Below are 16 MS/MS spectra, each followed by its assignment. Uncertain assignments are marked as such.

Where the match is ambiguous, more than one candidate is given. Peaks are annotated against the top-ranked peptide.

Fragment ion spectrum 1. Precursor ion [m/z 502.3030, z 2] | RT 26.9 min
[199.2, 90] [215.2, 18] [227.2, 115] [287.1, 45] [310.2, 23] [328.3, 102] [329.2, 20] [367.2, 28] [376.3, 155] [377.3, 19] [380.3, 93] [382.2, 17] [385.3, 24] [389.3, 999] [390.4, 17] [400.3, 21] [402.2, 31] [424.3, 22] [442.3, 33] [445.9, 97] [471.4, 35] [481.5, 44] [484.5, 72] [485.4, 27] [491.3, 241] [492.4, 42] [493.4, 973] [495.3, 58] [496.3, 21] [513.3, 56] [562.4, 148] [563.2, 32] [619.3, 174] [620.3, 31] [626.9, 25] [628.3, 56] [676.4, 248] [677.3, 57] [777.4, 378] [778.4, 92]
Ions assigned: 389.3: y6++; 493.4: p-H2O++; 777.4: y6+; 676.4: y5+; 491.3: y2+; 619.3: y4+; 376.3: y1+; 562.4: y3+; 227.2: b2+; 328.3: b3+; 445.9: y7++; 380.3: y6-H2O++; 778.4: y6+ isotope; 199.2: a2+; 495.3: b6-H2O+; 677.3: y5+ isotope; 513.3: b6+; 628.3: b7+; 492.4: y2+ isotope; 442.3: b5+; 563.2: y3+ isotope; 620.3: y4+ isotope; 367.2: b4-H2O+; 385.3: b4+; 424.3: b5-H2O+; 496.3: b6-H2O+ isotope; 377.3: y1+ isotope
ID: ILTGGADK[+229.1629], 99%
Calculated monoisotopic mass: 1002.5913 Da | Intensity explained: 92% | Species: Homo sapiens | Order not shown by the fragments: none

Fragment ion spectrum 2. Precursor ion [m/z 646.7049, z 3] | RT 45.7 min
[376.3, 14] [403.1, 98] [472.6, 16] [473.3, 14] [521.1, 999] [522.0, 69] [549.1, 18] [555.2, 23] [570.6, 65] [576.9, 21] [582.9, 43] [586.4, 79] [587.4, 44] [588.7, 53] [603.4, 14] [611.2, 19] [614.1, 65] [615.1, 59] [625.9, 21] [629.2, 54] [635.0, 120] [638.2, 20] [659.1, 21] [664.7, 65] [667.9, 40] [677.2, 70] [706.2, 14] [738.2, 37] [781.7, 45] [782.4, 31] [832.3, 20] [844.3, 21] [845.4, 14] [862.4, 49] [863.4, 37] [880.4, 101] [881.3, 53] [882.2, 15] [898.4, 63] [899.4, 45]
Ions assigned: 521.1: y5++; 880.4: b9-H2O+; 586.4: y3+; 664.7: y8++; 614.1: y7++; 898.4: b9+; 881.3: b9-H2O+ isotope; 899.4: b9+ isotope; 738.2: y9++
ID: SSTTSM[+15.9949]TSVPK[+229.1629]PLK[+229.1629], 99%
Calculated monoisotopic mass: 1937.0909 Da | Intensity explained: 56% | Species: Homo sapiens | Order not shown by the fragments: S1-S5, S8-V9, P10-K11, P12-K14

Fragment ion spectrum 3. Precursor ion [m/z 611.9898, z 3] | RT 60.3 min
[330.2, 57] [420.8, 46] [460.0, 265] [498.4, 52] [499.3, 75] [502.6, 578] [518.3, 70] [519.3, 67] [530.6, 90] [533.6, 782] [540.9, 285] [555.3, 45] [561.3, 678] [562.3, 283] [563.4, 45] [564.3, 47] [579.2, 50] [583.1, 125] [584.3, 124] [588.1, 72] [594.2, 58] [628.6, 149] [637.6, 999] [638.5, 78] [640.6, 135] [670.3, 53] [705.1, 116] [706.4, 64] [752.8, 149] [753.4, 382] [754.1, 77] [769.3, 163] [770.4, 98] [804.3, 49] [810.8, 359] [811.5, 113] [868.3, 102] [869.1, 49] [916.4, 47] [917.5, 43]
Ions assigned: 637.6: b9++; 533.6: y7++; 561.3: y5+; 502.6: y11+++; 810.8: y12++; 540.9: y12+++; 562.3: y5+ isotope; 460.0: y6++; 769.3: b7+; 752.8: y11++; 628.6: b9-H2O++; 640.6: y9++; 583.1: y8++; 868.3: y13++; 770.4: b7+ isotope; 330.2: b3+; 670.3: b6+; 916.4: b8+; 555.3: b5+
ID: VDDPQDVFK[+229.1629]PTTSR, 99%
Calculated monoisotopic mass: 1832.9471 Da | Intensity explained: 75% | Species: Homo sapiens | Order not shown by the fragments: P4-Q5, P10-R14

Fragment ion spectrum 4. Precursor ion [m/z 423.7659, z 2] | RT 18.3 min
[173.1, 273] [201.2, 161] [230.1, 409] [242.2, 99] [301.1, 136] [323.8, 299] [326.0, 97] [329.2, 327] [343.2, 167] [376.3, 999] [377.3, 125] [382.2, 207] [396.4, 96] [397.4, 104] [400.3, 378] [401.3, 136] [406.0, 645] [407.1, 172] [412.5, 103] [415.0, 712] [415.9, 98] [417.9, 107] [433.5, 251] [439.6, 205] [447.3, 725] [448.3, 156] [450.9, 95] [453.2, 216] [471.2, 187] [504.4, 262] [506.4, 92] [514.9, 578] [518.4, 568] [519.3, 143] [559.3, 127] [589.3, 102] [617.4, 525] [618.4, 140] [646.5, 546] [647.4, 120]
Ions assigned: 376.3: y1+; 447.3: y2+; 415.0: p-H2O++; 518.4: y3+; 646.5: y5+; 230.1: a3+; 400.3: b5+; 329.2: b4+; 323.8: y5++; 173.1: a2+; 453.2: b6-H2O+; 382.2: b5-H2O+; 471.2: b6+; 201.2: b2+; 448.3: y2+ isotope; 519.3: y3+ isotope; 401.3: b5+ isotope; 377.3: y1+ isotope; 647.4: y5+ isotope; 589.3: y4+
ID: SIGAAAK[+229.1629], 98%
Calculated monoisotopic mass: 845.5174 Da | Intensity explained: 62% | Species: Homo sapiens | Order not shown by the fragments: S1-I2

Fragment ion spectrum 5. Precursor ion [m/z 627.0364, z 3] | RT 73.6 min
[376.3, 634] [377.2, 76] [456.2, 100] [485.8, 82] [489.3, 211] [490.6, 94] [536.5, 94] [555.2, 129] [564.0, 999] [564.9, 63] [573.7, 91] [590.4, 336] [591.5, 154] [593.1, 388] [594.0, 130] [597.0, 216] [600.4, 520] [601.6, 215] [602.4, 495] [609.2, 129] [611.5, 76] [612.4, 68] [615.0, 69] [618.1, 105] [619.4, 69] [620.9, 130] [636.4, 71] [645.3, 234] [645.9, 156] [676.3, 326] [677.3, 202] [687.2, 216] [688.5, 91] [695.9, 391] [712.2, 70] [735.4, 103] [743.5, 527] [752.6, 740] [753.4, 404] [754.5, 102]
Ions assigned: 564.0: b8++; 752.6: b11++; 376.3: y1+; 743.5: b11-H2O++; 753.4: y4+; 695.9: b10++; 590.4: y3+; 645.3: b9++; 597.0: y8++; 489.3: y2+; 591.5: y3+ isotope; 735.4: y4-H2O+; 754.5: y4+ isotope; 377.2: y1+ isotope; 636.4: b9-H2O++
ID: K[+229.1629]SELPQDVYTIK[+229.1629], 75% or [+229.1629]-KSELPQDVYTIK[+229.1629], 10%
Same sequence; the site is what is uncertain.
Species: Homo sapiens

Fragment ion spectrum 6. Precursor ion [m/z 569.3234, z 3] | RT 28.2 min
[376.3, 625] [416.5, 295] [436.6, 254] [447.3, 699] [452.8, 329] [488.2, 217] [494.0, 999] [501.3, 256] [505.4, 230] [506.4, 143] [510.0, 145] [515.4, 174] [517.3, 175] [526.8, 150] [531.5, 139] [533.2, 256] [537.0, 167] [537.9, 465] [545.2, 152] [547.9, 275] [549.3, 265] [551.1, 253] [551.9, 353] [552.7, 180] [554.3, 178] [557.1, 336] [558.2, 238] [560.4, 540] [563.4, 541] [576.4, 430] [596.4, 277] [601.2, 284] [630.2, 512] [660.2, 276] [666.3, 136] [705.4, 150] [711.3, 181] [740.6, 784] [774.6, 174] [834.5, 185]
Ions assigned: 494.0: y8+++; 740.6: y8++; 447.3: y2+; 376.3: y1+; 563.4: p-H2O+++; 630.2: b8++; 576.4: y3+; 596.4: y6++; 501.3: b6++; 834.5: y5+; 515.4: b4+; 705.4: y4+
ID: IIC[+57.0215]QK[+229.1629]EEEAK[+229.1629], 99%
Calculated monoisotopic mass: 1704.9486 Da | Intensity explained: 45% | Species: Homo sapiens | Order not shown by the fragments: C3-Q4

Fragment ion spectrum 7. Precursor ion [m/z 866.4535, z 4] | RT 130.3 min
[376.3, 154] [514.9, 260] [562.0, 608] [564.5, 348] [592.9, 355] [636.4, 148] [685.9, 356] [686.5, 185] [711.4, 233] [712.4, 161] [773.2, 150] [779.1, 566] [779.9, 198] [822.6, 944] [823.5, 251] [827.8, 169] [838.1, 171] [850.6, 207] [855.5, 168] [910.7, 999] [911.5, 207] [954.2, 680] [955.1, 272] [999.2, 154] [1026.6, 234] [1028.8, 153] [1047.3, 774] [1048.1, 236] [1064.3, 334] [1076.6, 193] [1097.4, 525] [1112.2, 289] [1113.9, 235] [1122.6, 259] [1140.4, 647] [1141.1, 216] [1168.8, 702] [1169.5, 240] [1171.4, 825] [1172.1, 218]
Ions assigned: 910.7: y17++; 822.6: b13++; 1171.4: b20++; 1047.3: y19++; 1168.8: y22++; 954.2: y18++; 1140.4: y21++; 562.0: y10++; 779.1: b12++; 685.9: b11++; 592.9: b9++; 564.5: b8++; 514.9: b7++; 1122.6: y10+; 1113.9: b19++; 711.4: y6+; 1028.8: b17++ or b7+
ID: K[+229.1629]EEEAVLVGGEWSPSLDGLDPQADPQVLVR, 75% or [+229.1629]-KEEEAVLVGGEWSPSLDGLDPQADPQVLVR, 10%
Same sequence; the site is what is uncertain.
Species: Homo sapiens

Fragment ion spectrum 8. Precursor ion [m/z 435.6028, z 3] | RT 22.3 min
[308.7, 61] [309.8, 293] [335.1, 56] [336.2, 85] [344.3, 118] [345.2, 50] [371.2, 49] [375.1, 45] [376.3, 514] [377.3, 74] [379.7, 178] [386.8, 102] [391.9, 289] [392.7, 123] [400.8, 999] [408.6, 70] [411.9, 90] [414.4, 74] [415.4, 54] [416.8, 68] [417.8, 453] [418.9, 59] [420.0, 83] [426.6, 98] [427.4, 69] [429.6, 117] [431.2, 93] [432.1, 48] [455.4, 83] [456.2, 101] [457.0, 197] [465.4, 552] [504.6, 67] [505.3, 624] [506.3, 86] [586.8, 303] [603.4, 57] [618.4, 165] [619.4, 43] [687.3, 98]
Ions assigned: 400.8: b6++; 505.3: y2+; 465.4: b7++; 376.3: y1+; 309.8: y3++; 391.9: b6-H2O++; 618.4: y3+; 344.3: b5++; 429.6: p-H2O+++; 456.2: b7-H2O++; 687.3: b5+; 506.3: y2+ isotope; 377.3: y1+ isotope; 308.7: b4++; 619.4: y3+ isotope
ID: K[+229.1629]NSGALEK[+229.1629], 45% or [+229.1629]-KNSGALEK[+229.1629], 35%
Same sequence; the site is what is uncertain.

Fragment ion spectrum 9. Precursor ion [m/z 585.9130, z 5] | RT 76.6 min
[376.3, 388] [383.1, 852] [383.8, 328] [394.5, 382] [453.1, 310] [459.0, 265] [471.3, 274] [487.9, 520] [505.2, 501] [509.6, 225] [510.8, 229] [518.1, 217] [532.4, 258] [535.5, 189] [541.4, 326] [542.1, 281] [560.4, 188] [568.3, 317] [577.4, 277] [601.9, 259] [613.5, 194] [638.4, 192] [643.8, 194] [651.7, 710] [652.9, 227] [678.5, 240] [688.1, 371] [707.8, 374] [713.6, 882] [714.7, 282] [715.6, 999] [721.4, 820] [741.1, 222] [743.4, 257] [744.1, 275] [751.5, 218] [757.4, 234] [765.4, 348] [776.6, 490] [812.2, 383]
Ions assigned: 713.6: y14+++; 487.9: b6++; 505.2: y2+; 776.6: y9++; 376.3: y1+; 812.2: y10++; 688.1: b10++; 765.4: y4+; 471.3: b2+; 601.9: b8++; 741.1: y8++; 518.1: y9+++; 613.5: y12+++
ID: K[+229.1629]LGEMWNNTAADDK[+229.1629]QPYEK[+229.1629], 55% or [+229.1629]-KLGEMWNNTAADDK[+229.1629]QPYEK[+229.1629], 40%
Same sequence; the site is what is uncertain.
Species: Homo sapiens

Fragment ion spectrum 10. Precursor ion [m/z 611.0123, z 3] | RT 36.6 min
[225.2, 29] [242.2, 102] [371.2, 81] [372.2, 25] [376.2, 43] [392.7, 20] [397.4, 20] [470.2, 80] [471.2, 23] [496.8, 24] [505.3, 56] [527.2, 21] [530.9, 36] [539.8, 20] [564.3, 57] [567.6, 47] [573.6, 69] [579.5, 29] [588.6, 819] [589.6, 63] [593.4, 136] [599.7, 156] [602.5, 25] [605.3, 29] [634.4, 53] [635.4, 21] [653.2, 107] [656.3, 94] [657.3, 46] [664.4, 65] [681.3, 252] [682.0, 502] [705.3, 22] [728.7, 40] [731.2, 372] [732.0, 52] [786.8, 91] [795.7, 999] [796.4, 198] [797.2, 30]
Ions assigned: 795.7: y10++; 588.6: y6++; 731.2: y9++; 681.3: y8++; 599.7: b9++; 653.2: y7++; 242.2: b2+; 656.3: b6+; 371.2: b3+; 470.2: b4+; 505.3: y2+; 634.4: y3+; 657.3: b6+ isotope; 376.2: y1+; 225.2: b2-NH3+; 372.2: b3+ isotope; 471.2: b4+ isotope; 527.2: b5+; 635.4: y3+ isotope; 539.8: y5++
ID: IQEVGEPSK[+229.1629]EEK[+229.1629], 99%
Calculated monoisotopic mass: 1830.0140 Da | Intensity explained: 69% | Species: Homo sapiens | Order not shown by the fragments: I1-Q2, S8-K9

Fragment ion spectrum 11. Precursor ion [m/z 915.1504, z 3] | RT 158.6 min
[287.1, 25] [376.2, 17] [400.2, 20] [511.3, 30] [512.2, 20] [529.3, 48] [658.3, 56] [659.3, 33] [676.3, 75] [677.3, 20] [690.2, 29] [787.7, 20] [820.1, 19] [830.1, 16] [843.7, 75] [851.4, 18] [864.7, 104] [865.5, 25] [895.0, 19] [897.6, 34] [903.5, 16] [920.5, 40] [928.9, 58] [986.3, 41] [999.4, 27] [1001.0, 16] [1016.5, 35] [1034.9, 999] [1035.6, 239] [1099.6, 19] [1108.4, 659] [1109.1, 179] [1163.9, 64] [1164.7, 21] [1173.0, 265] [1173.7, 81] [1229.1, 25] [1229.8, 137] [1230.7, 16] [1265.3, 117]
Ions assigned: 1034.9: y16++; 1108.4: y17++; 1173.0: y18++; 864.7: y13++; 676.3: b6+; 843.7: y20+++; 928.9: y14++; 658.3: b6-H2O+; 529.3: b5+; 986.3: y15++; 1016.5: b9+; 511.3: b5-H2O+; 690.2: y16+++; 999.4: b9-NH3+; 1229.1: y19++; 287.1: b3+; 400.2: b4+; 677.3: b6+ isotope
ID: SQALEFPDQPDIAEDLK[+229.1629]DLITR, 90%
Calculated monoisotopic mass: 2742.4279 Da | Intensity explained: 69% | Species: Homo sapiens | Order not shown by the fragments: S1-Q2, P10-R22

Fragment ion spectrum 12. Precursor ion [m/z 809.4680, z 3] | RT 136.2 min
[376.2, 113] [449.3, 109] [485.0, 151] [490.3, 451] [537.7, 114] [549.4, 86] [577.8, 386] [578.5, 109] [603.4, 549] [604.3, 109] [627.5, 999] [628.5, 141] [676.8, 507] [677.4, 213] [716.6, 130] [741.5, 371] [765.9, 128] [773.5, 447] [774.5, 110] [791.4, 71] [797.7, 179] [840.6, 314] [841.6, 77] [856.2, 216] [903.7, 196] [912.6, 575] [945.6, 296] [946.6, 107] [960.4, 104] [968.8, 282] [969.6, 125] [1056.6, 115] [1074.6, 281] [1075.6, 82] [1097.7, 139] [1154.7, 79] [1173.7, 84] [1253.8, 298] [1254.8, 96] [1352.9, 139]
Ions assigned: 627.5: b11++; 912.6: b17++; 603.4: y3+; 676.8: b12++; 490.3: y2+; 773.5: y5+; 577.8: b10++; 741.5: b5+ or b13++; 840.6: b6+; 1253.8: b11+; 945.6: y7+; 1074.6: y8+; 856.2: b16++; 903.7: b17-H2O++; 485.0: b8++; 1352.9: b12+; 1097.7: b9+; 716.6: y4+; 765.9: y13++; 1056.6: y8-H2O+; 376.2: y1+; 774.5: y5+ isotope; 449.3: b7++; 604.3: y3+ isotope; 946.6: y7+ isotope; 1254.8: b11+ isotope; 549.4: b9++; 1173.7: y9+; 1075.6: y8+ isotope; 1154.7: b10+; 841.6: b6+ isotope
ID: [+229.1629]-ADLVIVGAEGVVEN[+0.9840]GGIINK[+229.1629], 95%
Calculated monoisotopic mass: 2425.3834 Da | Intensity explained: 85% | Species: Homo sapiens | Order not shown by the fragments: A1-V6, N14-G15

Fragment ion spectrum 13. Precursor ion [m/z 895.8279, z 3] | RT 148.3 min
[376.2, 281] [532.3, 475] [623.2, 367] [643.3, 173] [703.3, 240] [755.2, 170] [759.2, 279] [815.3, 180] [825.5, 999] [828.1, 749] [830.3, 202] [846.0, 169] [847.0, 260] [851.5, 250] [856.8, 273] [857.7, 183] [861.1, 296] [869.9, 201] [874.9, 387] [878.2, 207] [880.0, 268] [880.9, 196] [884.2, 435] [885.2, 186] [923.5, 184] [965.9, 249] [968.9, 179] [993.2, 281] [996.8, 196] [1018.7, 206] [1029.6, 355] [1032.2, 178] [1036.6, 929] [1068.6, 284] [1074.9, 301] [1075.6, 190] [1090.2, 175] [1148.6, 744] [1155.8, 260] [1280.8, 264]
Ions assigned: 825.5: y14++; 1036.6: b10+; 532.3: y3+; 1074.9: y19++; 861.1: b16++; 1068.6: b21-H2O++; 376.2: y1+; 1280.8: b12+; 1155.8: b23++; 703.3: y12++; 1018.7: y18++; 923.5: b9+
ID: LPQTPLDTGIPFPPVFSTSSAGVK[+229.1629], 90%
Calculated monoisotopic mass: 2684.4628 Da | Intensity explained: 38% | Species: Homo sapiens | Order not shown by the fragments: L1-P5, D7-G9, P11-F12, P13-F16, S17-A21, G22-V23

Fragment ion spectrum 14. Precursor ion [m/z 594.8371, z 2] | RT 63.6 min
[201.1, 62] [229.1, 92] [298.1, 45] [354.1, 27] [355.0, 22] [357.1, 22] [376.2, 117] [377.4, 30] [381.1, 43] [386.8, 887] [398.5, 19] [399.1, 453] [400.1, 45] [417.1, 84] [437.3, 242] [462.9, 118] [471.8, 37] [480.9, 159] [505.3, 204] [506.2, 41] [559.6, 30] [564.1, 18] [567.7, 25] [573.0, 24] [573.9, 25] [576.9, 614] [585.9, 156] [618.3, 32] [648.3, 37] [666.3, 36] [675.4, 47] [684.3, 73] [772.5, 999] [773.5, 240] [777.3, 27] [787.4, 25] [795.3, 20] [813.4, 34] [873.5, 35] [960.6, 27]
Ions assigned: 772.5: y5+; 386.8: y5++; 399.1: b4-H2O+; 437.3: y6++; 773.5: y5+ isotope; 505.3: y2+; 480.9: y7++; 585.9: p-H2O++; 376.2: y1+; 229.1: b2+; 417.1: b4+; 684.3: b7+; 201.1: a2+; 675.4: y4+; 298.1: b3-H2O+; 400.1: b4-H2O+ isotope; 506.2: y2+ isotope; 471.8: y7-H2O++; 666.3: b7-H2O+; 873.5: y6+; 813.4: b8+; 618.3: y3+; 377.4: y1+ isotope; 960.6: y7+; 795.3: b8-H2O+
ID: DLSTPGLEK[+229.1629], 99%
Calculated monoisotopic mass: 1187.6601 Da | Intensity explained: 80% | Species: Homo sapiens | Order not shown by the fragments: D1-L2

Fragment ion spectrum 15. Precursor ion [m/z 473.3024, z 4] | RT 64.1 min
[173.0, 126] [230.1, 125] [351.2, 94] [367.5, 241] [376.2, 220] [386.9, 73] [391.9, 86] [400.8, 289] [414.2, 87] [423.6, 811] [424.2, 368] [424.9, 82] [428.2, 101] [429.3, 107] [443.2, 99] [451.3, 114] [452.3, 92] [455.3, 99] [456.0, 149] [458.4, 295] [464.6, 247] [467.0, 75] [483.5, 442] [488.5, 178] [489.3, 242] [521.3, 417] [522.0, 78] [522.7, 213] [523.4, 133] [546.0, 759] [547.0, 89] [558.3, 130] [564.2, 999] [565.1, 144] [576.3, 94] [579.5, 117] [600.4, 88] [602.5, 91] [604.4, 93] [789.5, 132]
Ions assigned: 564.2: y8+++; 546.0: y5++; 483.5: y6+++; 521.3: y7+++; 424.2: y3++; 458.4: b6++; 400.8: b5++; 367.5: y2++; 376.2: y1+; 522.7: b7++; 488.5: y4++; 173.0: a2+; 579.5: b8++; 443.2: b4+; 391.9: b5-H2O++
ID: SIEIK[+229.1629]DELK[+229.1629]K[+229.1629], 99%
Calculated monoisotopic mass: 1889.1806 Da | Intensity explained: 58% | Species: Homo sapiens | Order not shown by the fragments: S1-I2

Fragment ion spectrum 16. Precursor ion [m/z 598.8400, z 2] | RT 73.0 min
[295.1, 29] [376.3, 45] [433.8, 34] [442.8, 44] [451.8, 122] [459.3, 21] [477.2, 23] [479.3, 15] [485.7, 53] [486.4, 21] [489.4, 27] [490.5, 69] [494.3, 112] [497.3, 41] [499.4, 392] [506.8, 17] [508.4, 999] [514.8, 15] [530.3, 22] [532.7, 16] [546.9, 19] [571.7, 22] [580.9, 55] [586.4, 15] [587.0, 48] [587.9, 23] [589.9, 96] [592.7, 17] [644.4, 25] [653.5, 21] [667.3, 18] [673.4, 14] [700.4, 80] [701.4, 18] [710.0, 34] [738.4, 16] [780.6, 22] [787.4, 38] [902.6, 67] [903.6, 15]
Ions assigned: 508.4: b8++; 499.4: b8-H2O++; 451.8: b7++; 589.9: p-H2O++; 700.4: b5+; 902.6: b7+; 497.3: y4+; 787.4: b6+; 295.1: y2+; 530.3: b3+; 459.3: b2+; 701.4: b5+ isotope; 903.6: b7+ isotope
ID: K[+229.1629]TAGLSDLY, 80% or [+229.1629]-KTAGLSDLY, 10%
Same sequence; the site is what is uncertain.
Species: Homo sapiens

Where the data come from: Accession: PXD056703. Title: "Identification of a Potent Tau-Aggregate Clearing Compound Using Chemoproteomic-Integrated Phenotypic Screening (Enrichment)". Material from Homo sapiens was analysed. Conditions of this sample: strain: SH-SY5Y; material: cell lysate; extract: streptavidin enrichment of probe-labelled proteins. Digestion was done with trypsin. Acquired on Orbitrap Fusion Lumos with CID. Fragment tolerance: 0.5 m/z.